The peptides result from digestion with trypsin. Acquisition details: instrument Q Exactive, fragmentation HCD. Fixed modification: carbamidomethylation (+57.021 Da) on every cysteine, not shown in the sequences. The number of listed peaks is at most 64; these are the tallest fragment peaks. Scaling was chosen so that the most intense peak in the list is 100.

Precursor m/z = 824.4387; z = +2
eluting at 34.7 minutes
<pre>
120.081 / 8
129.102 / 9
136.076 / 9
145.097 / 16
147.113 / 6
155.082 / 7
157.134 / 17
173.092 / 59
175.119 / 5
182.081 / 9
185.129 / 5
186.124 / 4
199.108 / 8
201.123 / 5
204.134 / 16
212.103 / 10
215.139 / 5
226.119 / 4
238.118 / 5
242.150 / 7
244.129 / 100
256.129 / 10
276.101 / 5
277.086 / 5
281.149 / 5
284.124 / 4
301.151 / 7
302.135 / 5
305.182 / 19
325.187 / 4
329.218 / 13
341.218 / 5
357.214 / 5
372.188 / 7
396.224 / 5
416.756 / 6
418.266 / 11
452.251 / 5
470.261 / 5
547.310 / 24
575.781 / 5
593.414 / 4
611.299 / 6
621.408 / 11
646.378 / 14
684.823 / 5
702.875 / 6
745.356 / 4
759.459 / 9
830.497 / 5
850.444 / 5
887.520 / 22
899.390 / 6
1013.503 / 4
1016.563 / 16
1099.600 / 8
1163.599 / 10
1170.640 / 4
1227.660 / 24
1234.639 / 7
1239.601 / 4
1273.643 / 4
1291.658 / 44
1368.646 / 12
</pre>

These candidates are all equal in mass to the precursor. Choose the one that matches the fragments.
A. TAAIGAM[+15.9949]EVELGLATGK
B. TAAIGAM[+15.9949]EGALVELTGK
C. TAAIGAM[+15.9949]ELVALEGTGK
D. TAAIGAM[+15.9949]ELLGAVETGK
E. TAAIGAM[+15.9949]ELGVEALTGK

Candidate B, TAAIGAM[+15.9949]EGALVELTGK. b and y ions matched in the spectrum: 12 for A, 17 for B, 12 for C, 12 for D and 13 for E.

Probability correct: 0.99
Interpreted peaks: 129.102 y1-H2O | 145.097 a2 | 147.113 y1 | 155.082 b2-H2O | 157.134 internal-AI-CO | 173.092 b2 | 185.129 internal-AI | 186.124 y2-H2O | 204.134 y2 | 215.139 internal-LT | 226.119 b3-H2O | 242.150 internal-AIG | 244.129 b3 | 276.101 internal-GAM[+15.9949] | 277.086 internal-M[+15.9949]E | 305.182 y3 | 329.218 a4 | 341.218 internal-GALV | 357.214 b4 | 396.224 b5-H2O | 418.266 y4 | 547.310 y5 | 646.378 y6 | 702.875 y14²⁺ | 759.459 y7 | 830.497 y8 | 887.520 y9 | 1016.563 y10 | 1099.600 y11-CH4SO | 1163.599 y11 | 1170.640 y12-CH4SO | 1227.660 y13-CH4SO | 1234.639 y12 | 1273.643 y13-H2O | 1291.658 y13